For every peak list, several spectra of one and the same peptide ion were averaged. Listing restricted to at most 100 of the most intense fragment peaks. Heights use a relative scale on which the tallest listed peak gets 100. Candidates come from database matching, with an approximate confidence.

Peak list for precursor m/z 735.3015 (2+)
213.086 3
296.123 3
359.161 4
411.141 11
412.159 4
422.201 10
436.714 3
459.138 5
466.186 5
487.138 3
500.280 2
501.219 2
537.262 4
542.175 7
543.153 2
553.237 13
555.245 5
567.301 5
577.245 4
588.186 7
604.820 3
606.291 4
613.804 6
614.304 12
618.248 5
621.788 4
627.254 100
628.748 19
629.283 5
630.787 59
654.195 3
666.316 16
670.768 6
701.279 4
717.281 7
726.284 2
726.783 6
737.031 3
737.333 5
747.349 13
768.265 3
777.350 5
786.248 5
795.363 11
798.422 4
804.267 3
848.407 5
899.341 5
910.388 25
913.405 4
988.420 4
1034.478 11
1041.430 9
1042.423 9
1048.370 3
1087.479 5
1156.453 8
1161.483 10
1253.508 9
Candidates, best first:
#1 ESPDMDELMGSMK, 0.99
Modified residues: none | Formula: C58H96N14O24S3 | Calculated mass: 1468.5884 Da | Matched intensity: 55%
Ion assignments: 627.254 = y11++, 910.388 = y8, 666.316 = y6, 553.237 = y5, 795.363 = y7, 411.141 = b4-H2O, 422.201 = y4, 1253.508 = y11, 1042.423 = y9 M+1, 1041.430 = y9, 1156.453 = y10, 588.186 = internal-PDMDE, 542.175 = b5-H2O, 726.783 = prec-NH3++, 670.768 = y12++, 618.248 = y11-H2O++, 786.248 = b7-H2O, 899.341 = b8-H2O, 777.350 = y7-H2O, 701.279 = internal-PDMDEL, 804.267 = b7, 213.086 = internal-PD, 1048.370 = b9, 296.123 = b3-H2O, 726.284 = prec-H2O++

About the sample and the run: Source organism: Zea mays. Fragmentation by CID.